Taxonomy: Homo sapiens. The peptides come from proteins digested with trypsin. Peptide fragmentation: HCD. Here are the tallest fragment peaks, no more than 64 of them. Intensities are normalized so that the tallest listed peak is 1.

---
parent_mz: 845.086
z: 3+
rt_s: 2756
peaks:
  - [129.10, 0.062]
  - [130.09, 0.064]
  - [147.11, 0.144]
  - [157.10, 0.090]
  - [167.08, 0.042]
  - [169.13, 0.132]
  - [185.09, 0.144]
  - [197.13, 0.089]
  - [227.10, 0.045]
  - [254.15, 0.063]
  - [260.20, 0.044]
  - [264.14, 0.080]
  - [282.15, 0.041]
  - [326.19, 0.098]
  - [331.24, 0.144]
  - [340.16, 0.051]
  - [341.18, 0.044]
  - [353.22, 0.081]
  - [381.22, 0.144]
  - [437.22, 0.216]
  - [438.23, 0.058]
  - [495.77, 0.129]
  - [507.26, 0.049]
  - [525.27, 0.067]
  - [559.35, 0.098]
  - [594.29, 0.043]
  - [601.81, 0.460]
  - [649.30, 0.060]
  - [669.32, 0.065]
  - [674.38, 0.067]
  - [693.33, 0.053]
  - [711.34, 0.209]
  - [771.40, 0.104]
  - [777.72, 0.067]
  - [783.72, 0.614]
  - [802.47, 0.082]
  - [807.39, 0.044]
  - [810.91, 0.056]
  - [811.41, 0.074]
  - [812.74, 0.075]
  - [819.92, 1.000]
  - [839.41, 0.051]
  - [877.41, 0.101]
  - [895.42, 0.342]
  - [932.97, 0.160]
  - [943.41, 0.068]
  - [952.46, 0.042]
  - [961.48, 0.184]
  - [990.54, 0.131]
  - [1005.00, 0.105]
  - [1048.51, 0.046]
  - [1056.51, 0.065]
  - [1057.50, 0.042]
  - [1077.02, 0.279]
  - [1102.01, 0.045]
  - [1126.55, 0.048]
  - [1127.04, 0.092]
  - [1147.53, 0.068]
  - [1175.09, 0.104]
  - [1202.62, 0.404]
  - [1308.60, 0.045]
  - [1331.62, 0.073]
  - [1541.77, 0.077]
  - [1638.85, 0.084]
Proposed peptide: PSPVGSSGPEPPGGQPDGMKDLDAIK
Probability: 99%
Modifications: none; Formula: C108H173N29O39S; Matched intensity: 88%; Cleavages seen: 18 of 25; Protein: CUGBP Elav-like family member 5 (CELF5, Q8N6W0); Location: 21-46; Taxon: Homo sapiens; Residues the ladder does not order: P9-E10, P12-Q15, P16-D17, G18-M19, L22-D23
Peak assignments: 147.11 y1, 260.20 y2, 331.24 y3, 559.35 y5, 674.38 y6, 802.47 y7, 990.54 y9, 495.77 y9 2+, 1202.62 y11, 601.81 y11 2+, 1541.77 y15, 771.40 y15 2+, 1638.85 y16, 819.92 y16 2+, 932.97 y18 2+, 961.48 y19 2+, 1005.00 y20 2+, 1048.51 y21 2+, 1077.02 y22 2+, 1126.55 y23 2+, 1175.09 y24 2+, 783.72 y24 3+, 812.74 y25 3+, 185.09 b2, 282.15 b3, 381.22 b4, 525.27 b6, 669.32 b8, 895.42 b10, 1331.62 b15, 1102.01 b23 2+, 129.10 y1-H2O, 130.09 y1-NH3, 810.91 y16-H2O 2+, 811.41 y16-NH3 2+, 167.08 b2-H2O, 264.14 b3-H2O, 507.26 b6-H2O, 594.29 b7-H2O, 877.41 b10-H2O, 157.10 a2, 254.15 a3, 353.22 a4, 839.41 parent-NH3 3+, 169.13 PV-CO internal, 197.13 PV internal, 227.10 PE internal, 340.16 PGGQ internal, 341.18 SPVG internal, 437.22 PPGGQ internal, 1127.04 y23 2+ 13C